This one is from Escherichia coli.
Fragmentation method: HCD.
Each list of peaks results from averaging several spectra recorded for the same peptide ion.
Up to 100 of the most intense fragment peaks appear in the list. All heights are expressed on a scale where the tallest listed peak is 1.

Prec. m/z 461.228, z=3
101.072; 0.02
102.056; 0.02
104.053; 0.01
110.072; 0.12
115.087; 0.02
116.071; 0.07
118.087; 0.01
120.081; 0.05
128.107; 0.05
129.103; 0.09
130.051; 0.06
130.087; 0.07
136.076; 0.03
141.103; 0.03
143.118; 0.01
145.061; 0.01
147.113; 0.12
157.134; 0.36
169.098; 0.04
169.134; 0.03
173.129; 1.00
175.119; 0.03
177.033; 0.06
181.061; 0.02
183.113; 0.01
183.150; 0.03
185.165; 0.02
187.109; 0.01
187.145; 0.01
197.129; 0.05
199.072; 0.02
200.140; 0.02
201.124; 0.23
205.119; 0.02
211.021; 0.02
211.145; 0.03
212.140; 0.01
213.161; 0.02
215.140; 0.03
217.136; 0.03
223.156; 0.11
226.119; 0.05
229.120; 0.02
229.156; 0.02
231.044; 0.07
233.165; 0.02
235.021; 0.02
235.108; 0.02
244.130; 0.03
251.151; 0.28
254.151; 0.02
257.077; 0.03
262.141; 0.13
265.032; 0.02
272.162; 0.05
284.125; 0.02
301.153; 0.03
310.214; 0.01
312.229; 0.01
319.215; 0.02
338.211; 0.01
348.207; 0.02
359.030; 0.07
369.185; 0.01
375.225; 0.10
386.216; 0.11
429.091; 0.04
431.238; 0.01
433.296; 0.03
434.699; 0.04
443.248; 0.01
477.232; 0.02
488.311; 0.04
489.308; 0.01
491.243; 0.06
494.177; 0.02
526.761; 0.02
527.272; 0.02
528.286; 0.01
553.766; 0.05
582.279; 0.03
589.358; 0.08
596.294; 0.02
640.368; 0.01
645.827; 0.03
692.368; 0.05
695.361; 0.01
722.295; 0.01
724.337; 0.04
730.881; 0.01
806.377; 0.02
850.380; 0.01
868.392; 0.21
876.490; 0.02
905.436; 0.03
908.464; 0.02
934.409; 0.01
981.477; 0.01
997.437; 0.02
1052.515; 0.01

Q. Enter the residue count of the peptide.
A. 10 amino acid residues.

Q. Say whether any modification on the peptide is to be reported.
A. Yes - glutathionylation on C5.

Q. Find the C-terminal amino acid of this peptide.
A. Residue: lysine (K).

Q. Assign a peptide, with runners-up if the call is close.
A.
#1 SLAIC[Glutathione]TLLDK - very high, 99%

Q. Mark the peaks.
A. 173.13 (a2), 201.12 (b2), 262.14 (y2), 147.11 (y1), 375.23 (y3), 129.10 (y1-H2O), 589.36 (y5), 130.09 (y1-NH3), 272.16 (b3), 488.31 (y4), 582.28 (y8-H2O 2+), 244.13 (y2-H2O), 997.44 (y6), 254.15 (b3-H2O), 183.11 (b2-H2O), 489.31 (y4 13C), 443.25 (int. TLLD)